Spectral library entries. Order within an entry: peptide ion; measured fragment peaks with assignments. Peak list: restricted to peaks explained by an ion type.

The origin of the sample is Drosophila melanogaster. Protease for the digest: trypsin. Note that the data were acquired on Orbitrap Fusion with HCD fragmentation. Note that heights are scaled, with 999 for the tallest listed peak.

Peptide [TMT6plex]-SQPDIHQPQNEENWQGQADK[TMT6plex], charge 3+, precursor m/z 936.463
    ion 110.071: 449 [immonium H]
    ion 226.118: 179 [internal QP]
    ion 230.170: 807 [tag ion]
    ion 266.124: 113 [internal HQ]
    ion 340.161: 114 [internal PQN]
    ion 376.275: 464 [y1]
    ion 445.260: 254 [b2]
    ion 454.246: 197 [b6++]
    ion 469.202: 119 [internal PQNE]
    ion 491.302: 130 [y2]
    ion 518.275: 220 [b7++]
    ion 562.338: 240 [y3]
    ion 657.340: 999 [b4]
    ion 712.288: 67 [internal PQNEEN]
    ion 747.418: 431 [y5]
    ion 770.424: 483 [b5]
    ion 858.451: 121 [y6-NH3]
    ion 873.916: 101 [b13++]
    ion 875.477: 179 [y6]
    ion 879.488: 115 [a6]
    ion 907.481: 425 [b6]
    ion 1007.546: 132 [a7]
    ion 1035.539: 319 [b7]
    ion 1043.554: 160 [y7-H2O]
    ion 1061.558: 79 [y7]
    ion 1772.829: 89 [y13]
Estimated confidence: 99%

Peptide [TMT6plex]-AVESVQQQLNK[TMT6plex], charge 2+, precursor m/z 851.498
    ion 230.169: 999 [tag ion]
    ion 273.212: 196 [a1]
    ion 301.207: 286 [b1]
    ion 376.276: 317 [y1]
    ion 400.275: 159 [b2]
    ion 490.318: 249 [y2]
    ion 501.324: 141 [a3]
    ion 529.318: 378 [b3]
    ion 603.403: 280 [y3]
    ion 616.350: 254 [b4]
    ion 687.422: 128 [a5]
    ion 715.417: 208 [b5]
    ion 731.461: 143 [y4]
    ion 842.987: 146 [p-NH3++]
    ion 843.476: 329 [b6]
    ion 859.521: 115 [y5]
    ion 971.537: 123 [b7]
    ion 987.580: 164 [y6]
    ion 1099.592: 234 [b8]
    ion 1302.724: 109 [y9]
Estimated confidence: 99%

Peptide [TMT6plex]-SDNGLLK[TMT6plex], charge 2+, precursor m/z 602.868
    ion 230.170: 999 [tag ion]
    ion 285.155: 32 [internal NGL]
    ion 289.206: 91 [a1]
    ion 317.202: 114 [b1]
    ion 376.275: 560 [y1]
    ion 432.229: 459 [b2]
    ion 489.360: 280 [y2]
    ion 546.273: 120 [b3]
    ion 593.863: 73 [p-H2O++]
    ion 594.356: 109 [p-NH3++]
    ion 659.465: 144 [y4]
    ion 688.382: 318 [a5]
    ion 716.377: 411 [b5]
    ion 756.479: 27 [y5-NH3]
    ion 773.507: 297 [y5]
    ion 801.464: 81 [a6]
    ion 829.461: 287 [b6]
    ion 888.537: 96 [y6]
Estimated confidence: 95%

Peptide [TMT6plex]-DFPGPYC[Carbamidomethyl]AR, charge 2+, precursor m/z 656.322
    ion 120.081: 225 [immonium F]
    ion 133.043: 111 [immonium C(cam)]
    ion 136.076: 118 [immonium Y]
    ion 158.092: 204 [y1-NH3]
    ion 175.119: 805 [y1]
    ion 230.170: 917 [tag ion]
    ion 345.197: 594 [b1]
    ion 464.271: 306 [a2]
    ion 492.265: 344 [b2]
    ion 589.321: 85 [b3]
    ion 646.339: 707 [b4]
    ion 649.275: 83 [y5-NH3]
    ion 666.302: 123 [y5]
    ion 706.297: 78 [y6-NH3]
    ion 723.324: 166 [y6]
    ion 803.348: 148 [y7-NH3]
    ion 820.376: 402 [y7]
    ion 878.461: 120 [a6]
    ion 906.452: 102 [b6]
    ion 967.445: 999 [y8]
Estimated confidence: 99%

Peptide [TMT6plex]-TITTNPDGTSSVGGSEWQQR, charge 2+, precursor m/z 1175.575
    ion 158.092: 97 [y1-NH3]
    ion 159.091: 138 [immonium W]
    ion 175.119: 478 [y1]
    ion 230.170: 745 [tag ion]
    ion 286.150: 158 [y2-NH3]
    ion 303.177: 111 [y2]
    ion 303.222: 315 [a1]
    ion 331.217: 999 [b1]
    ion 414.208: 94 [y3-NH3]
    ion 416.307: 224 [a2]
    ion 426.291: 88 [b2-H2O]
    ion 431.236: 80 [y3]
    ion 444.302: 652 [b2]
    ion 517.355: 75 [a3]
    ion 545.349: 515 [b3]
    ion 617.314: 254 [y4]
    ion 618.402: 110 [a4]
    ion 628.386: 151 [b4-H2O]
    ion 646.398: 347 [b4]
    ion 732.445: 143 [a5]
    ion 742.431: 164 [b5-H2O]
    ion 760.440: 427 [b5]
    ion 857.495: 83 [b6]
    ion 947.431: 211 [y8]
    ion 972.519: 139 [b7]
    ion 1133.530: 88 [y10]
    ion 1134.530: 94 [y10 M+1]
    ion 1378.630: 392 [y13]
    ion 1573.698: 88 [y15-NH3]
    ion 1574.708: 121 [y15-NH3 M+1]
    ion 1590.711: 163 [y15]
Estimated confidence: 99%